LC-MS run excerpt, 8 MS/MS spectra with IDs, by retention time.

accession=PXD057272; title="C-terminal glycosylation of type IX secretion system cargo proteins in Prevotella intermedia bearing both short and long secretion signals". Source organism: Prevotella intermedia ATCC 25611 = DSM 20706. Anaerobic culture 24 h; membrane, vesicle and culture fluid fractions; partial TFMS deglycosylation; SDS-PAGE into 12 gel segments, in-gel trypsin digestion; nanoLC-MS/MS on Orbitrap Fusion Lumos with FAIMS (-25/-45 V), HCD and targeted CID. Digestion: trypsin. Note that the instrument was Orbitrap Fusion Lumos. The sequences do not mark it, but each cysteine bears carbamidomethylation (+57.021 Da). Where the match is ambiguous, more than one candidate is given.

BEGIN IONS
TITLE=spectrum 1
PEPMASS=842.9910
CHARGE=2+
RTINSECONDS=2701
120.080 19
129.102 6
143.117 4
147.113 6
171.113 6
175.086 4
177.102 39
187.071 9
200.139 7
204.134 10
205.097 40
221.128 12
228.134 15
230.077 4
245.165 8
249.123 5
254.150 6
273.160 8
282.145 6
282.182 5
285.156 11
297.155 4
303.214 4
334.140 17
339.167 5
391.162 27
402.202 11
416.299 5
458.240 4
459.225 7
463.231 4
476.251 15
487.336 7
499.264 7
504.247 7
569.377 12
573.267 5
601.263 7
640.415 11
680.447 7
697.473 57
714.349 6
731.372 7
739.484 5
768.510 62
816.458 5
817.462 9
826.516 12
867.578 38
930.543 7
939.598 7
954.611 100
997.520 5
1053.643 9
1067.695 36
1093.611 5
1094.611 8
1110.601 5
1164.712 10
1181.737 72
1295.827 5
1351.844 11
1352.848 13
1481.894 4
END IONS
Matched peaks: {"147.113": "y1 +K", "303.214": "y2 +R", "416.299": "y3 +L", "487.336": "y4 +A", "697.473": "y6 +PL", "768.510": "y7 +A", "867.578": "y8 +V", "954.611": "y9 +S", "1067.695": "y10 +L", "1181.737": "y11 +N", "1351.844": "y13 +GI", "205.097": "b2 +GF", "334.140": "b3 +E", "391.162": "b4 +G", "504.247": "b5 +I", "731.372": "b7 +NL", "129.102": "y1-H2O", "680.447": "y6-NH3", "1164.712": "y11-NH3", "601.263": "b6-NH3", "714.349": "b7-NH3", "177.102": "a2", "476.251": "a5", "143.117": "internal GI-CO", "171.113": "internal GI", "187.071": "internal EG", "200.139": "internal IN-CO", "228.134": "internal IN", "282.182": "internal APL", "285.156": "internal GIN", "120.080": "imm F", "1352.848": "y13 isotope"}
Match: GFEGINLSVAPLALRK
Certainty: almost certain
Observed mass: 1683.967 Da

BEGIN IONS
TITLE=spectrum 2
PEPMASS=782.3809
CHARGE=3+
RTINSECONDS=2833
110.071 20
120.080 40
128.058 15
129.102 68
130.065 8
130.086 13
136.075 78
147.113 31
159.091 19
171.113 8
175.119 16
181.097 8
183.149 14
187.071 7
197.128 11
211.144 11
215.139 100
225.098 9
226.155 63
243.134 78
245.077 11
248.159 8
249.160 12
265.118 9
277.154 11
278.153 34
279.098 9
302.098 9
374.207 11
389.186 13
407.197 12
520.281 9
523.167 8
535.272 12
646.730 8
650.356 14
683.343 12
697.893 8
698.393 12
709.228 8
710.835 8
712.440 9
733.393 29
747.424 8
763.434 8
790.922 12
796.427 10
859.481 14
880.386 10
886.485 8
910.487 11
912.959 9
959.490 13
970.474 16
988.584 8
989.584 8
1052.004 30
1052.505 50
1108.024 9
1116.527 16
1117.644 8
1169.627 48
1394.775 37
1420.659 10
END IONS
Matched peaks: {"147.113": "y1 +K", "278.153": "y2 +M", "407.197": "y3 +E", "520.281": "y4 +L", "683.343": "y5 +Y", "796.427": "y6 +L", "959.490": "y7 +Y", "1169.627": "y9 +PI", "1394.775": "y11 +PK", "697.893": "y11++", "790.922": "y13++ +GE", "912.959": "y15++ +ED", "970.474": "y16++ +D", "1052.004": "y17++ +Y", "1116.527": "y18++ +E", "243.134": "b2 +IE", "129.102": "y1-H2O", "130.086": "y1-NH3", "389.186": "y3-H2O", "215.139": "a2", "183.149": "internal PI-CO", "187.071": "internal GE", "211.144": "internal PI", "226.155": "internal PK", "245.077": "internal DE", "249.160": "internal IY-CO", "277.154": "internal IY", "279.098": "internal YD", "302.098": "internal EDG", "374.207": "internal PIY", "523.167": "internal YDED", "650.356": "internal PIYLY", "712.440": "internal PKPIYL", "763.434": "internal PIYLYL", "136.075": "imm Y", "698.393": "y11++ isotope", "1052.505": "y17++ isotope"}
Match: IEYDEDGEPKPIYLYLEMK
Certainty: almost certain
Observed mass: 2344.121 Da

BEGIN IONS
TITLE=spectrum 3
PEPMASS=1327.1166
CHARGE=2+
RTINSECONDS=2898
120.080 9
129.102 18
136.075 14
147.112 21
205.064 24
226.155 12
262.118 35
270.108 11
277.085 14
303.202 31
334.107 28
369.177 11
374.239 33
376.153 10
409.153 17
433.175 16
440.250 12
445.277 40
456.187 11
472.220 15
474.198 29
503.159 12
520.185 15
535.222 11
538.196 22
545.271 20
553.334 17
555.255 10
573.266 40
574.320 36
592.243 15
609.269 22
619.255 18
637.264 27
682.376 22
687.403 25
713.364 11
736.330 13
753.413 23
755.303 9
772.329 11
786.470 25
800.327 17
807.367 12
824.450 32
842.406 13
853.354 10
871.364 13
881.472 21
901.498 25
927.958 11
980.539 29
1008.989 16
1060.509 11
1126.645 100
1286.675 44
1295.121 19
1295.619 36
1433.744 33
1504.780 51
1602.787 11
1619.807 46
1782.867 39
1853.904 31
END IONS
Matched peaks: {"147.112": "y1 +K", "303.202": "y3 +GV", "374.239": "y4 +A", "445.277": "y5 +A", "574.320": "y6 +E", "687.403": "y7 +I", "786.470": "y8 +V", "901.498": "y9 +D", "1126.645": "y11 +PK", "1286.675": "y12 +C", "1433.744": "y13 +F", "1504.780": "y14 +A", "1619.807": "y15 +D", "1782.867": "y16 +Y", "1853.904": "y17 +A", "1008.989": "y18++ +Y", "262.118": "b3 +GFG", "409.153": "b4 +M[Oxidation]", "538.196": "b5 +E", "637.264": "b6 +V", "800.327": "b7 +Y", "871.364": "b8 +A", "129.102": "y1-H2O", "1602.787": "y15-NH3", "474.198": "b5-CH4SO", "520.185": "b5-H2O", "573.266": "b6-CH4SO", "619.255": "b6-H2O", "736.330": "b7-CH4SO", "807.367": "b8-CH4SO", "853.354": "b8-H2O", "609.269": "a6", "772.329": "a7", "1295.121": "parent-CH4SO++", "205.064": "internal GM[Oxidation]", "226.155": "internal PK", "277.085": "internal M[Oxidation]E", "334.107": "internal GM[Oxidation]E", "376.153": "internal M[Oxidation]EV", "433.175": "internal GM[Oxidation]EV", "440.250": "internal PKDV", "553.334": "internal PKDVI", "682.376": "internal PKDVIE", "120.080": "imm F", "136.075": "imm Y", "1295.619": "parent-CH4SO++ isotope"}
Match: GFGM[Oxidation]EVYAYDAFCPKDVIEAAGVK
Certainty: almost certain
Observed mass: 2652.219 Da

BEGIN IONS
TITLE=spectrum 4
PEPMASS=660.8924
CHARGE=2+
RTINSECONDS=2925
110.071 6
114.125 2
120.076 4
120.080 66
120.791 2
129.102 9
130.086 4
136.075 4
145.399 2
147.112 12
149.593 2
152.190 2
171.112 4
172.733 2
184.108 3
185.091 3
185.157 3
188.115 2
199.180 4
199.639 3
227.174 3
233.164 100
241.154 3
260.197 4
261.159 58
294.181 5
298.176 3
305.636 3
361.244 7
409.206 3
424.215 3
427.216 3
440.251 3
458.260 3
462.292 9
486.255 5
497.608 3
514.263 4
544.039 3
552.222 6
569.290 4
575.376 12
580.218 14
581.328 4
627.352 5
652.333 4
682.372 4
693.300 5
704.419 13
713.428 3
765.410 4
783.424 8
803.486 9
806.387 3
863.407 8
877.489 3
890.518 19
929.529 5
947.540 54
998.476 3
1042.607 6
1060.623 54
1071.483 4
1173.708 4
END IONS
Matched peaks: {"147.112": "y1 +K", "260.197": "y2 +L", "361.244": "y3 +T", "462.292": "y4 +T", "575.376": "y5 +L", "704.419": "y6 +E", "803.486": "y7 +V", "890.518": "y8 +S", "947.540": "y9 +G", "1060.623": "y10 +L", "1173.708": "y11 +L", "261.159": "b2 +FL", "129.102": "y1-H2O", "130.086": "y1-NH3", "929.529": "y9-H2O", "1042.607": "y10-H2O", "233.164": "a2", "171.112": "internal LG", "199.180": "internal LL-CO", "227.174": "internal LL", "120.080": "imm F"}
Match: FLLGSVELTTLK
Certainty: almost certain
Observed mass: 1319.770 Da

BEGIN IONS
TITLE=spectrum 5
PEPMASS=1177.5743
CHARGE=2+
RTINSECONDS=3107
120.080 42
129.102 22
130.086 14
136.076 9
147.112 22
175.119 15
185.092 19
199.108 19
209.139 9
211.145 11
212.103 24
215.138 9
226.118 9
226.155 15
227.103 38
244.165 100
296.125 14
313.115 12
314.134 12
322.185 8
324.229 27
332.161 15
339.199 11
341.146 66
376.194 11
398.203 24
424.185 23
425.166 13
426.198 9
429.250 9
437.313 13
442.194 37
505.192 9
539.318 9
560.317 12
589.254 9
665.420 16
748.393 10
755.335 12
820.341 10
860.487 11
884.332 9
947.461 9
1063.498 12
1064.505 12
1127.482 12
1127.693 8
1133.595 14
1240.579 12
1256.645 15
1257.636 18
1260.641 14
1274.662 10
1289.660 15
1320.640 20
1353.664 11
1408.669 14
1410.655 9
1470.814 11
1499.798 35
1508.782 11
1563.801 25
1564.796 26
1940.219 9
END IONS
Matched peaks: {"147.112": "y1 +K", "244.165": "y2 +P", "1127.482": "y9", "1240.579": "y10 +I", "1353.664": "y11 +L", "1563.801": "y13 +PI", "129.102": "y1-H2O", "130.086": "y1-NH3", "226.155": "y2-H2O", "1063.498": "y9-CH4SO", "1289.660": "y11-CH4SO", "1499.798": "y13-CH4SO", "185.092": "b2-H2O", "332.161": "b3-H2O", "324.229": "internal PIL", "341.146": "internal PEN", "437.313": "internal PILI", "442.194": "internal PENT", "665.420": "internal PILILD", "120.080": "imm F", "136.076": "imm Y", "1064.505": "y9-CH4SO isotope", "1564.796": "y13 isotope"}
Match: TTFPENTPILILDEM[Oxidation]TYDPK
Certainty: highly likely
Observed mass: 2353.134 Da

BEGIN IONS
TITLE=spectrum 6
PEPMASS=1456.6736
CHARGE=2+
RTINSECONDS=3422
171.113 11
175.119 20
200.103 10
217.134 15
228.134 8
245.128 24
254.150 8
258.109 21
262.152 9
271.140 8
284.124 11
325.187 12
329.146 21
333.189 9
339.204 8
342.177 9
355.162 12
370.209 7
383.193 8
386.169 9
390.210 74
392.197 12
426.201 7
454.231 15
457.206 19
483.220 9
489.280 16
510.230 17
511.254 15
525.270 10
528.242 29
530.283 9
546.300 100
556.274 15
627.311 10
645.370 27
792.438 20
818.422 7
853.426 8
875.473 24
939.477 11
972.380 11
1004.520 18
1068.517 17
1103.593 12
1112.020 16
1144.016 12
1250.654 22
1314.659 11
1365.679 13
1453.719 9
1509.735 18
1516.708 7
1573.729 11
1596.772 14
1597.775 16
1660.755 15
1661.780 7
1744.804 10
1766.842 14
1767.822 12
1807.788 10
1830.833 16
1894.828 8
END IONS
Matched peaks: {"175.119": "y1 +R", "262.152": "y2 +S", "333.189": "y3 +A", "390.210": "y4 +G", "489.280": "y5 +V", "546.300": "y6 +G", "645.370": "y7 +V", "792.438": "y8 +F", "939.477": "y9 +M[Oxidation]", "1068.517": "y10 +E", "1314.659": "y12 +FV", "1516.708": "y14 +SD", "1573.729": "y15 +G", "1660.755": "y16 +S", "1807.788": "y17 +M[Oxidation]", "1894.828": "y18 +S", "171.113": "b2 +AV", "556.274": "b7", "627.311": "b8 +A", "245.128": "y2-NH3", "875.473": "y9-CH4SO", "1004.520": "y10-CH4SO", "1103.593": "y11-CH4SO", "1250.654": "y12-CH4SO", "1365.679": "y13-CH4SO", "1509.735": "y15-CH4SO", "1596.772": "y16-CH4SO", "1830.833": "y18-CH4SO", "853.426": "b10-H2O", "200.103": "internal AGA", "228.134": "internal VAG", "258.109": "internal AGE", "329.146": "internal AGEA", "392.197": "internal PFF", "1597.775": "y16-CH4SO isotope"}
Match: AVAGEAGAPFFSM[Oxidation]SGSDFVEM[Oxidation]FVGVGASR
Certainty: highly likely
Observed mass: 2911.333 Da

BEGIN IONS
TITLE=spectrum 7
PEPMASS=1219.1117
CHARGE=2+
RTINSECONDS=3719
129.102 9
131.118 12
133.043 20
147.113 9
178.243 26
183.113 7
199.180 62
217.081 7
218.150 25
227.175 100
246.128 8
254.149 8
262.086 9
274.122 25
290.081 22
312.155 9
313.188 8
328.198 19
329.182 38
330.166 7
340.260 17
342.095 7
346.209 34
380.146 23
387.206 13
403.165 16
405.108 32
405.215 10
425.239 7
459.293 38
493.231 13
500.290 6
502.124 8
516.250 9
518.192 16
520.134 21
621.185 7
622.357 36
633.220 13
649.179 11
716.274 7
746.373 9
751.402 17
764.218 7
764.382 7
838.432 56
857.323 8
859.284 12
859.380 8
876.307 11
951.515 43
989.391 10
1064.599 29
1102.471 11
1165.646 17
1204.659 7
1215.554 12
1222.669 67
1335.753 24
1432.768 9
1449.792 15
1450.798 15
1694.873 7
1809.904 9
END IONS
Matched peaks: {"147.113": "y1 +K", "218.150": "y2 +A", "346.209": "y3 +Q", "459.293": "y4 +L", "622.357": "y5 +Y", "751.402": "y6 +E", "838.432": "y7 +S", "951.515": "y8 +L", "1064.599": "y9 +L", "1165.646": "y10 +T", "1222.669": "y11 +G", "1335.753": "y12 +L", "1449.792": "y13 +N", "227.175": "b2 +IL", "340.260": "b3 +L", "500.290": "b4 +C", "859.380": "b7 +EDD", "1102.471": "b9 +EN", "1215.554": "b10 +L", "129.102": "y1-H2O", "328.198": "y3-H2O", "329.182": "y3-NH3", "1204.659": "y11-H2O", "1432.768": "y13-NH3", "199.180": "a2", "217.081": "internal SE", "246.128": "internal LC-CO", "262.086": "internal CE-CO", "274.122": "internal LC", "290.081": "internal CE", "312.155": "internal LSE-H2O", "313.188": "internal LQA", "330.166": "internal LSE", "380.146": "internal SEY", "387.206": "internal LLC", "403.165": "internal LCE", "405.108": "internal CED", "405.215": "internal YLQ", "493.231": "internal LSEY", "516.250": "internal LLCE", "518.192": "internal LCED", "520.134": "internal CEDD", "133.043": "imm C(cam)", "1450.798": "y13 isotope"}
Match: ILLCEDDENLGTLLSEYLQAK
Certainty: almost certain
Observed mass: 2436.209 Da

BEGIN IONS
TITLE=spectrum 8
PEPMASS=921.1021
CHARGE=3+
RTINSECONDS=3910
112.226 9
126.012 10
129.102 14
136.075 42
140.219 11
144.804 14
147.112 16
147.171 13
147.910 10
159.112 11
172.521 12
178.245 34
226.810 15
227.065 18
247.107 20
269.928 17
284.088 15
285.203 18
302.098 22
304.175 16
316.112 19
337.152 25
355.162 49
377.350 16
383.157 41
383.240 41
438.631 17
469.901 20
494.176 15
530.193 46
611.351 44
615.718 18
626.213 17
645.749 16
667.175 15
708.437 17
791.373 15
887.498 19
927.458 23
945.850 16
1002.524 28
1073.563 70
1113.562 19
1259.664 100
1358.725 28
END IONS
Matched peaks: {"147.112": "y1 +K", "383.240": "y3 +HV", "611.351": "y5 +LD", "887.498": "y7 +YI", "1002.524": "y8 +D", "1073.563": "y9 +A", "1259.664": "y11 +SV", "1358.725": "y12 +V", "302.098": "b3 +EDG", "129.102": "y1-H2O", "227.065": "b2-H2O", "284.088": "b3-H2O", "383.157": "b4-H2O", "530.193": "b5-H2O", "316.112": "internal GEE", "136.075": "imm Y"}
Match: EDGVM[Oxidation]YGEEYTLVSVADYILDHVK
Certainty: highly likely
Observed mass: 2760.284 Da